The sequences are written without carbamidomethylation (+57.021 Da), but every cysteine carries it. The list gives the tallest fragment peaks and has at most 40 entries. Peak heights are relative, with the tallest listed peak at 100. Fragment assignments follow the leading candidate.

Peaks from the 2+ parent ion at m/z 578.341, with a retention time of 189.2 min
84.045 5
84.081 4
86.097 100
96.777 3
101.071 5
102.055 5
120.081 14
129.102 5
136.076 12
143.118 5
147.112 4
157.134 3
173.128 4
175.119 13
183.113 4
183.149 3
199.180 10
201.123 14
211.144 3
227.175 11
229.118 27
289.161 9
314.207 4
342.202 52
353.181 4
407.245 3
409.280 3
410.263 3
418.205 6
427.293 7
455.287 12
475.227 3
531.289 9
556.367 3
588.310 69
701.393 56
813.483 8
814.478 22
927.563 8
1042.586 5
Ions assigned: y1 +R (175.119), y2 +N (289.161), y3 +E (418.205), y4 +L (531.289), y5 +G (588.310), y6 +L (701.393), y7 +L (814.478), y8 +L (927.563), y9 +D (1042.586), b2 +LD (229.118), b3 +L (342.202), b4 +L (455.287), a2 (201.123), a3 (314.207), a4 (427.293), internal LL-CO (199.180), internal LL (227.175), immonium E-H2O (84.045), immonium L/I (86.097), immonium E (102.055)
Peptide call: LDLLLGLENR, 99%
Modifications: none; Calculated mass: 1154.6659 Da; Bond coverage: 9 of 9; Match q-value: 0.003; Order not shown by the fragments: none

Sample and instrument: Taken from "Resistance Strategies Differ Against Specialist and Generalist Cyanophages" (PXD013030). Recorded for this sample: organism: Synechococcus; treatment: cyanophage infection. The digest was prepared with trypsin. Measured on Q Exactive (HCD).